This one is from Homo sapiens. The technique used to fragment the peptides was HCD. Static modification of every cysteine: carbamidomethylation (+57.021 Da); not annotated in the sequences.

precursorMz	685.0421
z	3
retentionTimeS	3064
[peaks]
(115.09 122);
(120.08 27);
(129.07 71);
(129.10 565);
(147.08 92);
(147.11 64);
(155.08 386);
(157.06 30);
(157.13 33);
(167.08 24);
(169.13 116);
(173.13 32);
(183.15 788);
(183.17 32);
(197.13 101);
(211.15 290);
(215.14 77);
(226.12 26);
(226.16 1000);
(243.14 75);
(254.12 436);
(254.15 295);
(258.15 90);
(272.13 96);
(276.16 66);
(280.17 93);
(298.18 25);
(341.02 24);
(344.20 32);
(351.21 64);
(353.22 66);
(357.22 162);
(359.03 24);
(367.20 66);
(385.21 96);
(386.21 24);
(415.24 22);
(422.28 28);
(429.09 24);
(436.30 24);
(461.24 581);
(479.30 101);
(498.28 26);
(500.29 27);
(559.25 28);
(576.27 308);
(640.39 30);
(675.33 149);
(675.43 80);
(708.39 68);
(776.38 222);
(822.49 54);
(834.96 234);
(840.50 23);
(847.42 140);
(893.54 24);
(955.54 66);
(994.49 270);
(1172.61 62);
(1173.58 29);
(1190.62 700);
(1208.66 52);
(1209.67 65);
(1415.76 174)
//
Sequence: SSPLPGVPKPVFATVDGQEK - 99%
Backbone bonds with an ion: 11 of 19
Measured neutral mass: 2052.104 Da
Peak assignments: 147.11 y1, 276.16 y2, 461.24 y4, 576.27 y5, 776.38 y7, 847.42 y8, 994.49 y9, 1190.62 y11, 1415.76 y13, 708.39 y13++, 834.96 y16++, 272.13 b3, 385.21 b4, 129.10 y1-H2O, 258.15 y2-H2O, 386.21 y3-H2O, 559.25 y5-NH3, 1172.61 y11-H2O, 1173.58 y11-NH3, 157.06 b2-H2O, 254.12 b3-H2O, 367.20 b4-H2O, 147.08 a2, 357.22 a4, 155.08 internal PG, 169.13 internal VP-CO, 183.15 internal PL-CO, 197.13 internal VP, 211.15 internal PL, 226.16 internal PK, 254.15 internal PGV, 280.17 internal SPL-H2O, 298.18 internal SPL, 344.20 internal PVF, 351.21 internal PGVP, 415.24 internal PVFA, 422.28 internal VPKP, 479.30 internal PGVPK, 640.39 internal PKPVFA, 120.08 immonium F